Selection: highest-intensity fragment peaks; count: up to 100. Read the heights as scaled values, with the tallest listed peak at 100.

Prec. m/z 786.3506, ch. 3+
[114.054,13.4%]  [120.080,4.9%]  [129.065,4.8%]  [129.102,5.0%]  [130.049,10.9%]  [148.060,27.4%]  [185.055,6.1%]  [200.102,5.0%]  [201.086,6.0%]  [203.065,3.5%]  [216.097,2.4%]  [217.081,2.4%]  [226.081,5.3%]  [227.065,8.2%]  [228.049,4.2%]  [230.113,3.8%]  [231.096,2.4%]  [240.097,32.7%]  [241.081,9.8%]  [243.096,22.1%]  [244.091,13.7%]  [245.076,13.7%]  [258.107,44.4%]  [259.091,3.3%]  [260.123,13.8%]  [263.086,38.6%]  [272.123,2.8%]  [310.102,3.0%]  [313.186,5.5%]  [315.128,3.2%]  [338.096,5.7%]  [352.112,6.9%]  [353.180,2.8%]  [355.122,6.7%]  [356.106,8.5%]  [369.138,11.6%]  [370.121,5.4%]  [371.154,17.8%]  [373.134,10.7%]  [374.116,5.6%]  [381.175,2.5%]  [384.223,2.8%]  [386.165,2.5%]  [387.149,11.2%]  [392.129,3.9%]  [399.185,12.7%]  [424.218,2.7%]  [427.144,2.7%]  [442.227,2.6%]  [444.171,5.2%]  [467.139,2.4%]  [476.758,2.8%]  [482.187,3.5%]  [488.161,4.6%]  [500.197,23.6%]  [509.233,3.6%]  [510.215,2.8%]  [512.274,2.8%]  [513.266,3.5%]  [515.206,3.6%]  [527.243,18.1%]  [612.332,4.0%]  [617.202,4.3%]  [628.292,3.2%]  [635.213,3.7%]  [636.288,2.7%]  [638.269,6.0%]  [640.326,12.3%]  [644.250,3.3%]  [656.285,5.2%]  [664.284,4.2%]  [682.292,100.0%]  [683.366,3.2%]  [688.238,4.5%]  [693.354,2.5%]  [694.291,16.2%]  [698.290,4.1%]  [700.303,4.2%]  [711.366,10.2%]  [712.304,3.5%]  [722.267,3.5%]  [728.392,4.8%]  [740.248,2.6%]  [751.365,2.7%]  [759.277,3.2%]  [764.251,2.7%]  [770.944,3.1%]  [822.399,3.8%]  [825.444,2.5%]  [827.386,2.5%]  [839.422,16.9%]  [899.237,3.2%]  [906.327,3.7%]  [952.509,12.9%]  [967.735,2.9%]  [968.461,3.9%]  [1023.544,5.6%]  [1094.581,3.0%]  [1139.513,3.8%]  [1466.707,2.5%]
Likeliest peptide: [+42.0106]-AEQEPTAEQLAQIAAENEEDE
Est. probability: 0.99
Modified residues: acetylation on the N-terminus
Formula: C96H149N25O44
Cleavages seen: 12 of 20
Precursor neutral mass: 2356.030 Da
Assigned peaks: 148.060 y1+, 263.086 y2+, 392.129 y3+, 635.213 y5+, 764.251 y6+, 906.327 y8+, 114.054 b1+, 243.096 b2+, 371.154 b3+, 500.197 b4+, 698.290 b6+, 1139.513 b10+, 130.049 y1-H2O+, 245.076 y2-H2O+, 374.116 y3-H2O+, 617.202 y5-H2O+, 482.187 b4-H2O+, 272.123 int(AAE), 313.186 int(QLA), 315.128 int(AEN), 355.122 int(ENE-H2O), 369.138 int(EQE-H2O), 373.134 int(ENE), 384.223 int(AQIA), 386.165 int(AAEN), 387.149 int(EQE), 399.185 int(EPTA), 442.227 int(AEQL), 444.171 int(AENE), 488.161 int(NEED), 527.243 int(PTAEQ), 640.326 int(PTAEQL)

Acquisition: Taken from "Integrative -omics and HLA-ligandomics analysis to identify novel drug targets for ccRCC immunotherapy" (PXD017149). Organism of origin: Homo sapiens. Conditions of this sample: material: tumor tissue; clinical group: clear cell renal cell carcinoma; extract: HLA class II peptides (Tü39 and L243 immunoprecipitation). Prep note: protease digestion skipped. Mass spectrometer: LTQ Orbitrap. Fragmentation method: HCD.